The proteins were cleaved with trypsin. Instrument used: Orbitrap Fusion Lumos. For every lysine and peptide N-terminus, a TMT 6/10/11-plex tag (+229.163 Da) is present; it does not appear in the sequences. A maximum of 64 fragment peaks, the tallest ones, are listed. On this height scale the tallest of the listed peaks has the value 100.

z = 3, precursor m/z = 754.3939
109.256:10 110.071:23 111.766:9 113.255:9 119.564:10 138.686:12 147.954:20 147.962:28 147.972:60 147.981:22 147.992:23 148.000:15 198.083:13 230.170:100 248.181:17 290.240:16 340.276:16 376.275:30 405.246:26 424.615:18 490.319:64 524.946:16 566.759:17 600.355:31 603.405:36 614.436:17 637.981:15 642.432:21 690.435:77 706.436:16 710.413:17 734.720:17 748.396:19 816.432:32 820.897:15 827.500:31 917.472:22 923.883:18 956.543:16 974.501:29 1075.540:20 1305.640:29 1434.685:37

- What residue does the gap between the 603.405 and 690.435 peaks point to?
  A residue mass of 87.032, that of serine (S), matches the observed gap of 87.030.

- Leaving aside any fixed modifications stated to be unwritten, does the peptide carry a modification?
  The answer is no.

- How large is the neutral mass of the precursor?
  It comes to 2260.160 Da, via (m/z − 1.00728) × 3.

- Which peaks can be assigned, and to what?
  110.071 = immonium H, 230.170 = whole tag, 376.275 = y1, 405.246 = y5-H2O^2, 490.319 = y2, 600.355 = b3, 603.405 = y3, 690.435 = y4, 748.396 = prec-H2O^3, 816.432 = b5, 820.897 = b13-H2O^2, 827.500 = y5, 917.472 = b6, 956.543 = y6, 974.501 = b7, 1075.540 = b8, 1305.640 = b10, 1434.685 = b11

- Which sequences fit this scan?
  QLESETGTTEEHSLNK
Conf.: 0.99

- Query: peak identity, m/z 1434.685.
  The m/z 1434.685 peak is b11, meaning the first 11 residues (QLESETGTTEE), charge 1+.